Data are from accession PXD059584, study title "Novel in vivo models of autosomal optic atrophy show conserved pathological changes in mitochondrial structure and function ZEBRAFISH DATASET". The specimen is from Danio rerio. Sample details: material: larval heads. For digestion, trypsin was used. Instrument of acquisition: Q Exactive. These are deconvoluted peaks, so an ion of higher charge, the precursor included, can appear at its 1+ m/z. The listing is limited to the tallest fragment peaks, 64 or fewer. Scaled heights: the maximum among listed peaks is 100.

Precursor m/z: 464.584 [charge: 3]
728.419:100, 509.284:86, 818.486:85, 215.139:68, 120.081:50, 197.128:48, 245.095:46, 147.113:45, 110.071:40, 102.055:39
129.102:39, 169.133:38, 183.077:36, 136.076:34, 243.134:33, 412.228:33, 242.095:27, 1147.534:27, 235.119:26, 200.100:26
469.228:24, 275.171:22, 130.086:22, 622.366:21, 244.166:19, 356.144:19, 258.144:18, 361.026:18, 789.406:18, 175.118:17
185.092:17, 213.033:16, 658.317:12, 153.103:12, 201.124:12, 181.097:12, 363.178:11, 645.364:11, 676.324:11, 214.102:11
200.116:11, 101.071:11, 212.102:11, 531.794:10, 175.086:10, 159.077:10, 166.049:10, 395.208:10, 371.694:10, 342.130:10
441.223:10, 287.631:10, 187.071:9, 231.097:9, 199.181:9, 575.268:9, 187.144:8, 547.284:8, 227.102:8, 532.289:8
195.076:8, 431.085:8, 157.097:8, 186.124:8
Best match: IESPM(ox)PVIPHQK
Confidence: 99%
Lower-ranked matches: -
Modified residues: oxidation on M5
Chemical formula: C62H102N16O18S
Theoretical neutral mass: 1390.7279 Da
Matched intensity: 40%
Bond coverage: 8 of 11
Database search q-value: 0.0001
Species: Danio rerio
Order not shown by the fragments: I1-E2, P4-M5, P6-V7
Peak labels: imm Q = 101.071, imm E = 102.055, imm H = 110.071, y1-H2O = 129.102, y1-NH3 = 130.086, y1 = 147.113, a2 = 215.139, b2 = 243.134, y2-NH3 = 258.144, y2 = 275.171, PHQ internal = 363.178, y3 = 412.228, y4 = 509.284, y9++ = 531.794, y5 = 622.366, y7 = 818.486